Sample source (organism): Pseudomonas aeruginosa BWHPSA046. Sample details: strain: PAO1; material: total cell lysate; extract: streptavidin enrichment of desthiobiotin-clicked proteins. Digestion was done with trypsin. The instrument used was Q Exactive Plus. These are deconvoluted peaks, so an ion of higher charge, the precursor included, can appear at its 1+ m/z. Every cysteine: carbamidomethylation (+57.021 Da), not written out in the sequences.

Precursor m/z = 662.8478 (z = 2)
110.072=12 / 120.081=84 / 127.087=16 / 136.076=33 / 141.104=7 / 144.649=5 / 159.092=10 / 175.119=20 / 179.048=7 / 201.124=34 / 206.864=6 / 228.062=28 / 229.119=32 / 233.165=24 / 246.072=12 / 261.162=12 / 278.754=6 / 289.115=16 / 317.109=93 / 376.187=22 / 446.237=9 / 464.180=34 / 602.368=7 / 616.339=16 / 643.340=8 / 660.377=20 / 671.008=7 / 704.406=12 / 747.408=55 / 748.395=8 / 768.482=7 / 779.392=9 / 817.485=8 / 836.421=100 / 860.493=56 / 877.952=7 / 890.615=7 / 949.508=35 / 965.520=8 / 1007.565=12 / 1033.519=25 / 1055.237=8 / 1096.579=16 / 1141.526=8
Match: DLFLGYAVAAER
Probability correct: 0.99
Alternative assignments: none
Modifications: none
Precursor error: -0.9 ppm
Matched intensity: 46%
Backbone bonds with an ion: 7 of 11
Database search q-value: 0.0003
Species: Pseudomonas aeruginosa
Ion assignments:
m/z 836.421: y8
m/z 120.081: immonium F
m/z 949.508: y9
m/z 201.124: a2
m/z 136.076: immonium Y
m/z 229.119: b2
m/z 233.165: LF-CO internal
m/z 376.187: b3
m/z 175.119: y1
m/z 1096.579: y10
m/z 616.339: y6
m/z 261.162: LF internal
m/z 779.392: y7
m/z 446.237: y4